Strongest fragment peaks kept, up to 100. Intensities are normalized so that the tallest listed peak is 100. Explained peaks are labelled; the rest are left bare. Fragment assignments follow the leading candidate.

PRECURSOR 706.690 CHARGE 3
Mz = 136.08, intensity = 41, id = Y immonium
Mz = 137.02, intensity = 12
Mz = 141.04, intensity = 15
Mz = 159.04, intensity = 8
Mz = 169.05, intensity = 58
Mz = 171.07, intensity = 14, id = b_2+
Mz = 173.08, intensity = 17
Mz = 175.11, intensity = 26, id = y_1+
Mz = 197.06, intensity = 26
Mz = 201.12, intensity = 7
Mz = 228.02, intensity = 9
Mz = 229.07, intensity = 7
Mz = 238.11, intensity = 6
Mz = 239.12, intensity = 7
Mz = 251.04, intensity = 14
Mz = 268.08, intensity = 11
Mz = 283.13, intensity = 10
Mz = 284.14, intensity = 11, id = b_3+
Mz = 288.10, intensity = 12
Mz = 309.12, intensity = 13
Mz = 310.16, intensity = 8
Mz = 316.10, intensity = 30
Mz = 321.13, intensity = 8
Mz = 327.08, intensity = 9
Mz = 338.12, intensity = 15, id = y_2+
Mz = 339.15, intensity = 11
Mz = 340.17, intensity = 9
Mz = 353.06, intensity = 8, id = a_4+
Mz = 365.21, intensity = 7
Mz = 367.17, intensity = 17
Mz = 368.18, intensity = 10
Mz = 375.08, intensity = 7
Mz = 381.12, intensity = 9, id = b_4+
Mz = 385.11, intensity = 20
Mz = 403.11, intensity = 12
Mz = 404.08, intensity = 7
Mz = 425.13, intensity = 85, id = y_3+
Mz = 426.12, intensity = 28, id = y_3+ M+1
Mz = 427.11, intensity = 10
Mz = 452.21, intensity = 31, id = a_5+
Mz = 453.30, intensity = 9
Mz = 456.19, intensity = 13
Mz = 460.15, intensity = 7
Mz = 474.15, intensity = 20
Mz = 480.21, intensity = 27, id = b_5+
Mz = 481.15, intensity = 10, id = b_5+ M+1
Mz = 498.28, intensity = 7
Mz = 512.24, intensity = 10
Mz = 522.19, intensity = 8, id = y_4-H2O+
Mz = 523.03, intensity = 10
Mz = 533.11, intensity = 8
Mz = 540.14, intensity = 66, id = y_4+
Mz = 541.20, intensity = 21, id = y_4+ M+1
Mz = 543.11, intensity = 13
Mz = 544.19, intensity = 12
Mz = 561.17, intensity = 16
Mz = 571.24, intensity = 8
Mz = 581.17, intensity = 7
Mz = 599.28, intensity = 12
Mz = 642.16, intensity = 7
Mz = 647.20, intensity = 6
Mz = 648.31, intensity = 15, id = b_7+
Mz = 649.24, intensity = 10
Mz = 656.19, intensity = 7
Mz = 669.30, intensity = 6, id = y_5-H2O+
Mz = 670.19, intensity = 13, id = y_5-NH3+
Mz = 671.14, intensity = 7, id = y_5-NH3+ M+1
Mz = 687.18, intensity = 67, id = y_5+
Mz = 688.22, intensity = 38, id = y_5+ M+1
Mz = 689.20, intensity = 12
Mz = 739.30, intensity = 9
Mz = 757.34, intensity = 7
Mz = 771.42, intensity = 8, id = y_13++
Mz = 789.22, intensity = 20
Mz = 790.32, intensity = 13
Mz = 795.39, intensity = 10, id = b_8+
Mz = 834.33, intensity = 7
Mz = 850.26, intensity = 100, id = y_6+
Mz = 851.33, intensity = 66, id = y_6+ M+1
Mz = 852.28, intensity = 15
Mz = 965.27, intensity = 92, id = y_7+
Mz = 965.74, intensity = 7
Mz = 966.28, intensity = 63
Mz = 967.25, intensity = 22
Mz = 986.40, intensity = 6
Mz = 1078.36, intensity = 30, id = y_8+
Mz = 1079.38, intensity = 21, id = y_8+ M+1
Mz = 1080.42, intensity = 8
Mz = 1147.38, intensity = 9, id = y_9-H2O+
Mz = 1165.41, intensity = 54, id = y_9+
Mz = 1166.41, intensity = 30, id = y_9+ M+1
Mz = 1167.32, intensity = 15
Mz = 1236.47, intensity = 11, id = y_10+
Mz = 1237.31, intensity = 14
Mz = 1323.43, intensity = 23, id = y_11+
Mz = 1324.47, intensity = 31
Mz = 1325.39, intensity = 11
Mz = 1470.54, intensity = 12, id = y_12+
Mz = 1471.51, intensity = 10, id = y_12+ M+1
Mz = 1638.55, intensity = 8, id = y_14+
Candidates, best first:
* LGLPVPAFSASLDYFDSYR - very high, 99%
Chemical formula: C100H144N22O29 | Theoretical neutral mass: 2117.0470 Da | Share of listed intensity explained: 55% | Bonds covered: 17 of 18 | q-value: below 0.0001 | Protein's organism: Trichodesmium erythraeum | Observed mass: 2117.048 Da | Residues whose order the peaks leave open: L1-G2

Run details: The sample was sourced from Trichodesmium erythraeum IMS101. Conditions of this sample: strain: IMS101. Enzyme: trypsin. Instrument used: Orbitrap Fusion. The fragment scans are low resolution (about ±0.5 m/z).